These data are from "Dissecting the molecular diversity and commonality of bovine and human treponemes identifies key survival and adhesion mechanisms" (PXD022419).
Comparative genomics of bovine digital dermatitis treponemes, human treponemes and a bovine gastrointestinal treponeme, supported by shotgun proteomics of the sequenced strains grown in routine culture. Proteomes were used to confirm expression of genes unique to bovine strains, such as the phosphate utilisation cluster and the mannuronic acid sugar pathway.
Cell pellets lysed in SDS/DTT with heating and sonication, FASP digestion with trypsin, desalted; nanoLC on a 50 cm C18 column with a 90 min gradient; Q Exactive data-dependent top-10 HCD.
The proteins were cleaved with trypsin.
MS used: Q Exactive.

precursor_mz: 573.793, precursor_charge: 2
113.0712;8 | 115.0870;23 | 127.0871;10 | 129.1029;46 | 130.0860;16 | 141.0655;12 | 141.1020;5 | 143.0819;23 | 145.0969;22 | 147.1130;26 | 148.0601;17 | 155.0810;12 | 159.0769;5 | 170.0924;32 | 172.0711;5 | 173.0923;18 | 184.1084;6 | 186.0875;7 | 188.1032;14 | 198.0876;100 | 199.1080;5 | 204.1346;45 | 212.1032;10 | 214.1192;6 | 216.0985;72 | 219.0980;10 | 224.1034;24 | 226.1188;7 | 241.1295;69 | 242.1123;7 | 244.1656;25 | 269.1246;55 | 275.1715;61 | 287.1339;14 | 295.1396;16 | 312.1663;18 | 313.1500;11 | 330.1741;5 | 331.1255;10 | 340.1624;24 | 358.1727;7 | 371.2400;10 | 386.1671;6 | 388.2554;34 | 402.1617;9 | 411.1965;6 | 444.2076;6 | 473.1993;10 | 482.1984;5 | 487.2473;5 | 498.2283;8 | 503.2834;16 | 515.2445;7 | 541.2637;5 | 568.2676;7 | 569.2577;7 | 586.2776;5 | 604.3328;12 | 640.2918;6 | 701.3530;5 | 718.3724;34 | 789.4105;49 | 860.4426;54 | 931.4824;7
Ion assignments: 147.1130 (y1), 204.1346 (y2), 275.1715 (y3), 388.2554 (y4), 503.2834 (y5), 604.3328 (y6), 718.3724 (y7), 789.4105 (y8), 860.4426 (y9), 931.4824 (y10), 216.0985 (b3), 287.1339 (b4), 358.1727 (b5), 129.1029 (y1-H2O), 130.0860 (y1-NH3), 701.3530 (y7-NH3), 198.0876 (b3-H2O), 269.1246 (b4-H2O), 340.1624 (b5-H2O), 411.1965 (b6-H2O), 188.1032 (a3), 115.0870 (internal-AA-CO), 141.0655 (internal-GT-H2O), 143.0819 (internal-AA), 145.0969 (internal-TA-CO), 155.0810 (internal-TA-H2O), 159.0769 (internal-GT), 173.0923 (internal-TA), 186.0875 (internal-AN), 214.1192 (internal-AAA), 331.1255 (internal-NTD), 402.1617 (internal-ANTD), 444.2076 (internal-NTDL)
Sequences that fit: {"GGTAAANTDLAGK": "firm"}
PTMs: none; Molecular formula: C46H79N15O19; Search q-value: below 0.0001; Observed mass: 1145.571 Da; Residues whose order the peaks leave open: G1-T3